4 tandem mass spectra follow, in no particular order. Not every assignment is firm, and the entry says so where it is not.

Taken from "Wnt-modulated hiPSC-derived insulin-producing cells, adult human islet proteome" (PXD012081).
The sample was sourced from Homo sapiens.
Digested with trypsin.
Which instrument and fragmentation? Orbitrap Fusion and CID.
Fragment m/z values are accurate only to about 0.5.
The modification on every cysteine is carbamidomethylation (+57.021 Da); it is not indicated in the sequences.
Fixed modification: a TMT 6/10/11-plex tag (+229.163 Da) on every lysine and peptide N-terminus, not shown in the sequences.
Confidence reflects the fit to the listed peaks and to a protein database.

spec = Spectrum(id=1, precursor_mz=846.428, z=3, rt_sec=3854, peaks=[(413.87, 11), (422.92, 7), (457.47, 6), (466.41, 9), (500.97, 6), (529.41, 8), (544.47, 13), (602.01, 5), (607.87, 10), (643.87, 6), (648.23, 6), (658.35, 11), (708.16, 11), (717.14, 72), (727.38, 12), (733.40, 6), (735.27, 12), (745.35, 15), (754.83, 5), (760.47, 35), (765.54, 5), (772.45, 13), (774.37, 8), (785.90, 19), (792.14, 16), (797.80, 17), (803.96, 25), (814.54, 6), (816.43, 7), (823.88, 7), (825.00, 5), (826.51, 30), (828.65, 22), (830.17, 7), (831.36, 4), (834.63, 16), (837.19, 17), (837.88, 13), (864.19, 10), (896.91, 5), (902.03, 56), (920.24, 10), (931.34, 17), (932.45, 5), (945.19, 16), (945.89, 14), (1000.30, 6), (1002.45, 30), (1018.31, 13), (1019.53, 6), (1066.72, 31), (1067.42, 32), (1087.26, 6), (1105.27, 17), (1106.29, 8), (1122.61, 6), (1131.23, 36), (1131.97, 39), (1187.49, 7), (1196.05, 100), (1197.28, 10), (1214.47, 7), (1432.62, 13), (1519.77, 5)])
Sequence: SLVESVSSSPNKESNEEEQ (very high, 99%)
Modifications: only the fixed ones
Formula: C99[13C]8H175N25[15N]2O43
From protein: Inorganic pyrophosphatase 2, mitochondrial (PPA2, Q9H2U2)
Measured neutral mass: 2536.262 Da
Peptide ends: one end was not made by the enzyme
Residues the ladder does not order: S1-V3, V6-S7, P10-K12
Ion assignments: 1196.05 = b18²⁺, 717.14 = y10²⁺, 902.03 = b13²⁺, 1131.97 = b17²⁺, 760.47 = y11²⁺, 1067.42 = b16²⁺, 1002.45 = b15²⁺, 803.96 = y12²⁺, 837.19 = b12²⁺, 1105.27 = b9, 931.34 = b7, 945.19 = b14²⁺, 745.35 = b5, 1432.62 = y10, 1018.31 = b8, 735.27 = y6, 727.38 = b5-H2O, 658.35 = b4, 864.19 = y7, 1106.29 = b9 iso1, 529.41 = b3, 816.43 = a6, 1000.30 = b8-H2O, 648.23 = y5, 1122.61 = b17-H2O²⁺, 896.91 = y14²⁺, 932.45 = b7 iso1, 1519.77 = y11

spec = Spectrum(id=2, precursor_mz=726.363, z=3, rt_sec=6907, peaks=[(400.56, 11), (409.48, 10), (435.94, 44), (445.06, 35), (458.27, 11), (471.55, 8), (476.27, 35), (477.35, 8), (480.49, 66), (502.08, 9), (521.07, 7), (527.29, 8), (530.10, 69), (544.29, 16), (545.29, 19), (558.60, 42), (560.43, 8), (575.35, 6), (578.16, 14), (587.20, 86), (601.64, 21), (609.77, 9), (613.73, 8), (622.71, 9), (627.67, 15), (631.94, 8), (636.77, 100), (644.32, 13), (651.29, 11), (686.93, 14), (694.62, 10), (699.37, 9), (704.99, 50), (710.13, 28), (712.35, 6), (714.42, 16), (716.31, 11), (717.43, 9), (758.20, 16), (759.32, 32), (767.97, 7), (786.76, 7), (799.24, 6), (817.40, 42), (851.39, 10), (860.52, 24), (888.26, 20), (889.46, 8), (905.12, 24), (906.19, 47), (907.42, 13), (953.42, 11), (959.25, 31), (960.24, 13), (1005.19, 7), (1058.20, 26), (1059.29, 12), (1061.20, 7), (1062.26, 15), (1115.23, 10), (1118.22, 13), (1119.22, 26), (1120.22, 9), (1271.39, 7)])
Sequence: GTGGVDTAAVGGVFDVSN(-nh3)ADR (moderate, 70%)
Measured neutral mass: 2176.067 Da
Ion assignments: 587.20 = b12²⁺, 530.10 = b10²⁺, 906.19 = y8, 558.60 = b11²⁺, 817.40 = b7 or b16²⁺, 445.06 = b3, 759.32 = y7, 959.25 = b9, 710.13 = b14²⁺, 1119.22 = y11, 1058.20 = b10, 860.52 = b17²⁺, 888.26 = b8, 545.29 = y5, 758.20 = b15-H2O²⁺, 1062.26 = y10, 644.32 = y6, 960.24 = b9 iso1, 1059.29 = b10 iso1, 716.31 = b6, 1115.23 = b11, 851.39 = b17-H2O²⁺, 1120.22 = y11 iso1, 502.08 = b4, 609.77 = y12²⁺, 560.43 = y11²⁺, 889.46 = b8 iso1, 1005.19 = y9, 799.24 = b7-H2O

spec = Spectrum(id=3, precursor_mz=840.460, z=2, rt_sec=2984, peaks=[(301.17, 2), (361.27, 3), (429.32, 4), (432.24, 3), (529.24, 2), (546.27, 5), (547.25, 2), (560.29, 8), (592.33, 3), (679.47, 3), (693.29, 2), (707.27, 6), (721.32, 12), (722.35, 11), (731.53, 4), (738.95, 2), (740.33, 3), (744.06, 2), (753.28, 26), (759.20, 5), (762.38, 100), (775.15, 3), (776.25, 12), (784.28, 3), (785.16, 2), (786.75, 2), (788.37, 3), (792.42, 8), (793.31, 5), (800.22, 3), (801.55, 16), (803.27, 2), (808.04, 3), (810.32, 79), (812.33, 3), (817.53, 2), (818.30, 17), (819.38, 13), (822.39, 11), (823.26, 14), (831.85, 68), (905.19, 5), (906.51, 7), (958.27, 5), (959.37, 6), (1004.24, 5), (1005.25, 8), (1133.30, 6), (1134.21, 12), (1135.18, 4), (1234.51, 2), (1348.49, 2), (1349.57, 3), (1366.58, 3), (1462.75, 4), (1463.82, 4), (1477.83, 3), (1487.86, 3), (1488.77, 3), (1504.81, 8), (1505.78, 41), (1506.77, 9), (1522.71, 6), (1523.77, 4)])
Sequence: AQYEALVETNRR picked at isotope +1 (very high, 99%)
Modifications: only the fixed ones
Formula: C69[13C]4H120N21[15N]O23
Measured neutral mass: 1678.905 Da (M+1 peak)
Residues the ladder does not order: L6-E8, N10-R11
Ion assignments: 831.85 = precursor-NH3²⁺, 753.28 = b11²⁺, 721.32 = b4, 1504.81 = b11, 792.42 = b5, 546.27 = y4, 793.31 = b5 iso1, 429.32 = b2, 592.33 = b3, 1487.86 = b11-NH3, 1488.77 = b11-NH3 iso1, 529.24 = y4-NH3, 301.17 = b1, 547.25 = y4 iso1, 693.29 = a4, 1234.51 = b9

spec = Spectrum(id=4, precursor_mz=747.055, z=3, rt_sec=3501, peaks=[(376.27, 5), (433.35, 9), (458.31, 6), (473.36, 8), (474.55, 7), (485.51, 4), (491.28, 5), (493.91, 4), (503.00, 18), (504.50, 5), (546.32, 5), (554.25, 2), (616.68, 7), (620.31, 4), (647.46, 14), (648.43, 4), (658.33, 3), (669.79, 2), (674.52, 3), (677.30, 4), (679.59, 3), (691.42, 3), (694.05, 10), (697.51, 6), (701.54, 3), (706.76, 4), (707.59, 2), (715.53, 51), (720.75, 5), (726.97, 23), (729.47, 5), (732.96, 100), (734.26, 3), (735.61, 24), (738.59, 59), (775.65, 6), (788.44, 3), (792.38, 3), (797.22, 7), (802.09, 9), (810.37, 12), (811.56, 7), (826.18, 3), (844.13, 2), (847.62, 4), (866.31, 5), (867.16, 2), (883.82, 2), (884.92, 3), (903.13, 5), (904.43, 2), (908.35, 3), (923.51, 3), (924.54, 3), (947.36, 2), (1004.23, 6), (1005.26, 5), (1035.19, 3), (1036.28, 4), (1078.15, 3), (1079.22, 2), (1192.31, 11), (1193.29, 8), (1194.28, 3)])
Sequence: EDAANN(deam)YARGHYTIGK (low, 45%) or EDAAN(deam)NYARGHYTIGK (very low, 35%)
These differ only in where the modification sits.
Measured neutral mass: 2238.143 Da
Ion assignments (first sequence): 715.53 = b11²⁺, 503.00 = y7²⁺, 647.46 = y4, 810.37 = y5, 433.35 = y2, 811.56 = y5 iso1, 546.32 = y3, 376.27 = y1, 648.43 = y4 iso1